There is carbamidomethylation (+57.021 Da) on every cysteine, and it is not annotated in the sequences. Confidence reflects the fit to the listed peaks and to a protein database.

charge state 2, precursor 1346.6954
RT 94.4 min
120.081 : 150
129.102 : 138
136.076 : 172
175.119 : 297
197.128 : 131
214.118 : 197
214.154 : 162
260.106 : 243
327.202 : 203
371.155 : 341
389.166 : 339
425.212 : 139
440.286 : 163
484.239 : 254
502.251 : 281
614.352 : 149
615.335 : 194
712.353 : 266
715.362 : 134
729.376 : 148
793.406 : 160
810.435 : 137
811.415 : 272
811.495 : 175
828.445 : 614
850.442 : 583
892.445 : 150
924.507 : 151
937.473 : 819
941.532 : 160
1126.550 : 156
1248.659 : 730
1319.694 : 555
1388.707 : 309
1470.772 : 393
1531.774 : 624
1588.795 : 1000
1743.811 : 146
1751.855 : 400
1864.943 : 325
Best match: SDSVILNVLYGPDAPTISPLNTSYR
Confidence: 0.99
Could also be: none close
Modifications: none | Molecular formula: C120H190N30O40 | Precursor error: +0.3 ppm | Explained intensity: 78% | Bond coverage: 14 of 24 | Protein: Cell adhesion molecule CEACAM5 (CEACAM5, P06731) | Position in protein: 226-250 | Protein's organism: Homo sapiens | Order not fixed by the main ion series: S1-V4, P12-D13, P15-I17, P19-T22, S23-Y24
Peak assignments:
* 175.119 = y1
* 425.212 = y3
* 850.442 = y7
* 937.473 = y8
* 1248.659 = y11
* 1319.694 = y12
* 1531.774 = y14
* 1588.795 = y15
* 1751.855 = y16
* 1864.943 = y17
* 389.166 = b4
* 502.251 = b5
* 615.335 = b6
* 729.376 = b7
* 828.445 = b8
* 941.532 = b9
* 371.155 = b4-H2O
* 484.239 = b5-H2O
* 712.353 = b7-NH3
* 810.435 = b8-H2O
* 811.415 = b8-NH3
* 924.507 = b9-NH3
* 214.118 = NV internal
* 327.202 = LNV internal
* 440.286 = VILN internal
* 136.076 = Imm-Y

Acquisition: The sample under study is from Homo sapiens. Sample details: material: saliva; clinical group: healthy; fraction: 6. Digestion enzyme: trypsin. Fragmentation by HCD.